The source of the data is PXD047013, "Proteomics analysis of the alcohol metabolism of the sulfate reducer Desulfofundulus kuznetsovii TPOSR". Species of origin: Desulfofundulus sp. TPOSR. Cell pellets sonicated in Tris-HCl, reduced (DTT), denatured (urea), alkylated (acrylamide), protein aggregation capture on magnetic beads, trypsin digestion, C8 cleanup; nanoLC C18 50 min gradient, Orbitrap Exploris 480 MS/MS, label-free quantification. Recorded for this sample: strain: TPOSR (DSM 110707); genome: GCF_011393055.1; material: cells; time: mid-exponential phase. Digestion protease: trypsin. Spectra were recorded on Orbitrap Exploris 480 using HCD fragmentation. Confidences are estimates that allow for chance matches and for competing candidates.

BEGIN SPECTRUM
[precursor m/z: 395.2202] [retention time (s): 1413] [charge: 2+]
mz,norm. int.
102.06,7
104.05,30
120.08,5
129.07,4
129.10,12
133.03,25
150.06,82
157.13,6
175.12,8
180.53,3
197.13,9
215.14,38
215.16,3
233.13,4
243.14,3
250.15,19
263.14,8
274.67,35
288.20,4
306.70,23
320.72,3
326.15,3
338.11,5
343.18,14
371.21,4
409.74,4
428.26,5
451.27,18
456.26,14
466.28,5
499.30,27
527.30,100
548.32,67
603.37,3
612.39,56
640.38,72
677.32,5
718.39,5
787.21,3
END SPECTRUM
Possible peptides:
1. ADRLALM - firm
Modifications: none; Calculated monoisotopic mass: 788.4215 Da; Precursor mass error: +5.6 ppm; Share of listed intensity explained: 57%; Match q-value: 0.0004; Peptide ends: one end was not made by the enzyme
Peak assignments:
  104.05 immonium M
  150.06 y1
  263.14 y2
  326.15 b3-NH3
  343.18 b3
  428.26 a4
  456.26 b4
  499.30 a5
  527.30 b5
  603.37 y5
  612.39 a6
  640.38 b6
  718.39 y6